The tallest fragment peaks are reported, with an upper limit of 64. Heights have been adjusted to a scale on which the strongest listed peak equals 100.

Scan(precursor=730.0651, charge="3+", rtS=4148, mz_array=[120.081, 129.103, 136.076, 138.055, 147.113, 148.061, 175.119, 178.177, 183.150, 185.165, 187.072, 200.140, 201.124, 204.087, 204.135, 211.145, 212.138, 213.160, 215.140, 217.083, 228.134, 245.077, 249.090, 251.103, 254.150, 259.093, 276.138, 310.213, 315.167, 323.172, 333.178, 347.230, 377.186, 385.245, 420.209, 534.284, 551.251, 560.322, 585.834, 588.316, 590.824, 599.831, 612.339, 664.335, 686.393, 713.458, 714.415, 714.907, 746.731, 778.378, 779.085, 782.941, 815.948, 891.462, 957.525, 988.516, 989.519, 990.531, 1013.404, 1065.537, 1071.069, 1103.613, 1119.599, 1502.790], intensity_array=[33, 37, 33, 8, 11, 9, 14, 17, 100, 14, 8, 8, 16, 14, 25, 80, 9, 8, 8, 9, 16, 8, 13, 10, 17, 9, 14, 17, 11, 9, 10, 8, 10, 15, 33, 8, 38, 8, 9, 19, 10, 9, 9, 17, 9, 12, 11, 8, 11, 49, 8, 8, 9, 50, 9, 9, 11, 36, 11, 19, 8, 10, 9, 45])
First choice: PLVTM(ox)KPGSGTLVINIMSEGK 99%
Chemical formula: C95H166N24O30S2 | Share of listed intensity explained: 67% | Backbone bonds with an ion: 14 of 20 | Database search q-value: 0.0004 | Protein's organism: Mus musculus | Neutral mass: 2187.173 Da | Order not fixed by the main ion series: P1-L2, T4-M5, P7-T11
Peak assignments: 147.113 y1; 204.135 y2; 333.178 y3; 420.209 y4; 551.251 y5; 664.335 y6; 778.378 y7; 891.462 y8; 990.531 y9; 1103.613 y10; 1502.790 y15; 815.948 y16²⁺; 989.519 y19²⁺; 211.145 b2; 310.213 b3; 686.393 b6; 599.831 b12²⁺; 129.103 y1-H2O; 315.167 y3-H2O; 957.525 y19-CH4SO²⁺; 534.284 b11-H2O²⁺; 590.824 b12-H2O²⁺; 183.150 a2; 185.165 int(LV-CO); 187.072 int(EG); 200.140 int(IN-CO); 201.124 int(VT); 213.160 int(LV); 215.140 int(TL); 217.083 int(SE); 228.134 int(IN); 249.090 int(TM(ox)); 276.138 int(M(ox)K); 377.186 int(TM(ox)K)

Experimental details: Peptides were produced with trypsin as the protease. Instrument = Orbitrap Fusion Lumos; fragmentation = HCD.